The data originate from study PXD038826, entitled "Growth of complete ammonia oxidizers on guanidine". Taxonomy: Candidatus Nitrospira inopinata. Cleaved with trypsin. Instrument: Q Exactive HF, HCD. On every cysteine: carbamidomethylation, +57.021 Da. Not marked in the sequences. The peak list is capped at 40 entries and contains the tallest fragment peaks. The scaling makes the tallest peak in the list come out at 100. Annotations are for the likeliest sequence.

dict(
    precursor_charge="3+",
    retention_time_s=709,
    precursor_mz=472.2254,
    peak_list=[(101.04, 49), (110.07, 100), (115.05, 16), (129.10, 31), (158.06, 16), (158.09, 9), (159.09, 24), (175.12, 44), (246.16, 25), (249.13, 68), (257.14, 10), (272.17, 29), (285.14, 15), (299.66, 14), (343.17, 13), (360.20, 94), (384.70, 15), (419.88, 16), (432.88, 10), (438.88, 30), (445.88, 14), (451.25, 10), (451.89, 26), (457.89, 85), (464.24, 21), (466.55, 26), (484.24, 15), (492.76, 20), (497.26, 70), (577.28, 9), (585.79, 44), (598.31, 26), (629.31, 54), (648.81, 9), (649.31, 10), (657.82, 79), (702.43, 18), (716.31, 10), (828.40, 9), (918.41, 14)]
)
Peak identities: 175.12 y1, 246.16 y2, 360.20 y3, 497.26 y4, 249.13 y4++, 598.31 y5, 299.66 y5++, 828.40 y7, 492.76 y8++, 585.79 y9++, 629.31 y10++, 419.88 y10+++, 657.82 y11++, 438.88 y11+++, 101.04 b1, 158.06 b2, 716.31 b6, 918.41 b8, 158.09 y1-NH3, 343.17 y3-NH3, 484.24 y8-NH3++, 577.28 y9-NH3++, 648.81 y11-H2O++, 649.31 y11-NH3++, 285.14 b5-H2O++, 466.55 p-NH3+++, 110.07 Imm-H, 159.09 Imm-W
Match: [+43.0058]-GGSWRETTHNAR
How sure: 0.90
Mods: carbamylation on the N-terminus
Chemical formula: C57H87N23O20
Calculated mass: 1413.6498 Da
Bond coverage: 11 of 11
From protein: Sulfatase-modifying factor enzyme-like domain-containing protein (NITINOP_3342, A0A0S4KYG3)
Location: 261-272
Species: Candidatus Nitrospira
Measured neutral mass: 1413.654 Da